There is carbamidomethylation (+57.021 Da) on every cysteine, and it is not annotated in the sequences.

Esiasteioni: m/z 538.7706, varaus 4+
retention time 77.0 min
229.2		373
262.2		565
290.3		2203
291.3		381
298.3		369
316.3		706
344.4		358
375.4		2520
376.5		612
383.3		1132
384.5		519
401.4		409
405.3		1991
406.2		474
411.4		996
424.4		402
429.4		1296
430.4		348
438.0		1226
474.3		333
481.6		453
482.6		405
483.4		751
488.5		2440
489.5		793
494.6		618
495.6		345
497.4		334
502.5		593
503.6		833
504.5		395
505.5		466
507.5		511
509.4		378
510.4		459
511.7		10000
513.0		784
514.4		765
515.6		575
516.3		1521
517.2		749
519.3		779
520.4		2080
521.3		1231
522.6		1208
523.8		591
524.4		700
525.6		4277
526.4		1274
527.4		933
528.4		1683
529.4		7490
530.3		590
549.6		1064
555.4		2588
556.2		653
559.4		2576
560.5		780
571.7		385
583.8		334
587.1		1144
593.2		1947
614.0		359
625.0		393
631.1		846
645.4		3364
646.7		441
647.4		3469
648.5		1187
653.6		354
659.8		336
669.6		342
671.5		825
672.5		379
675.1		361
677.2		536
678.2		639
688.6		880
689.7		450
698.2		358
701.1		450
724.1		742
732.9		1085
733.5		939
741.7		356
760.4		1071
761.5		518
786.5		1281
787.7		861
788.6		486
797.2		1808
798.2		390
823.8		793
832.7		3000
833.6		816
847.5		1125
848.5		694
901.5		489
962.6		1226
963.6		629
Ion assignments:
y2 262.2
y3 375.4
y3 isotope 376.5
y4 488.5
y4 isotope 489.5
y5 559.4
y5 isotope 560.5
b16(3+) 593.2
b12-H2O(2+) 688.6
b13(2+) 732.9
b14(2+) 797.2
b15(2+) 832.7
y15(2+) 847.5
Candidate peptides:
* EAEKLESEHPDQAQAILSR at M+1, probability 50%
* EAEKLESEHPDQAQ[+0.9840]AILSR, probability 20%
* EAEKLESEHPDQ[+0.9840]AQAILSR, probability 10%
* none of these, probability 20%
Protein: Spectrin beta chain, non-erythrocytic 1 (SPTBN1, Q01082)
Residues: 1018-1036
Organism: Homo sapiens
Neutral mass: 2151.053 Da (M+1 peak)

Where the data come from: Origin (species): Homo sapiens. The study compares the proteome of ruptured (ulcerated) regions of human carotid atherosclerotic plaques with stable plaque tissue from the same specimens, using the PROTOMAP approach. 100 µg protein extract separated on 10% SDS-PAGE; each lane cut into 22 bands, in-gel trypsin digestion; label-free LC-MS/MS on LTQ or LTQ Orbitrap Velos. The digest was prepared with trypsin. Fragmentation = CID. MS2 resolution: low (0.5 m/z tolerance).